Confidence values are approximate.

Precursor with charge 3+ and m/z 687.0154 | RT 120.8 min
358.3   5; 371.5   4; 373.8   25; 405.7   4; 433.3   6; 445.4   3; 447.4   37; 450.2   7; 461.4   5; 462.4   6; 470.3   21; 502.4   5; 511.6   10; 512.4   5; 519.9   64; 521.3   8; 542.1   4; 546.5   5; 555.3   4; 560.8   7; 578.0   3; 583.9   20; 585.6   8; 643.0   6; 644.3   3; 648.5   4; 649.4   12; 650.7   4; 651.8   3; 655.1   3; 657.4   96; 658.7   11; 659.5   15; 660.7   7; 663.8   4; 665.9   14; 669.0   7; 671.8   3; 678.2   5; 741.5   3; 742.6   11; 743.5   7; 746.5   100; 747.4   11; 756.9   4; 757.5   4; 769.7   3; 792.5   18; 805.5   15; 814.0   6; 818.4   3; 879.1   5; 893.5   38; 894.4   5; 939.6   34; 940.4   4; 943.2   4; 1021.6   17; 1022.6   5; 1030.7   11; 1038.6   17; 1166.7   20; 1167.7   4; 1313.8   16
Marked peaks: {"450.2": "y3 +M[Oxidation]QR", "521.3": "y4 +A", "649.4": "y5 +Q", "746.5": "y6 +P", "373.8": "y6(2+)", "893.5": "y7 +F", "447.4": "y7(2+)", "1021.6": "y8 +Q", "511.6": "y8(2+)", "560.8": "y9(2+) +V", "358.3": "b1 +[TMT6plex]-Q", "792.5": "b5", "939.6": "b6 +F", "470.3": "b6(2+)", "1038.6": "b7 +V", "519.9": "b7(2+)", "1166.7": "b8 +Q", "583.9": "b8(2+)", "1313.8": "b9 +F", "657.4": "b9(2+)", "805.5": "b12(2+) +PQA", "879.1": "b13(2+) +M[Oxidation]", "943.2": "b14(2+) +Q", "433.3": "y3-NH3", "747.4": "y6 iso1", "894.4": "y7 iso1", "940.4": "b6 iso1", "1022.6": "y8 iso1", "1167.7": "b8 iso1"}
Peptide call: [TMT6plex]-QPSSYFVQFPQAM[Oxidation]QR (confidence 0.99)
PTMs: a TMT 6/10/11-plex tag on the N-terminus and oxidation on M13
Elemental formula: C90[13C]4H140N23[15N]O26S
Precursor mass error: +2.3 ppm
Intensity explained: 76%

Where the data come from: The sample was sourced from Homo sapiens. The sample: run type: fraction series; strain: Jurkat; material: cells; health: T-cell acute lymphoblastic leukemia cell line; time: 4 hours; tmt channels: vehicle (DMSO) x3, ALV1 1 µM, ALV2 1 µM; fraction: 13. Proteins were subjected to digestion with trypsin. Measured on Orbitrap Fusion Lumos (CID). Expect fragment mass errors of up to 0.5 m/z.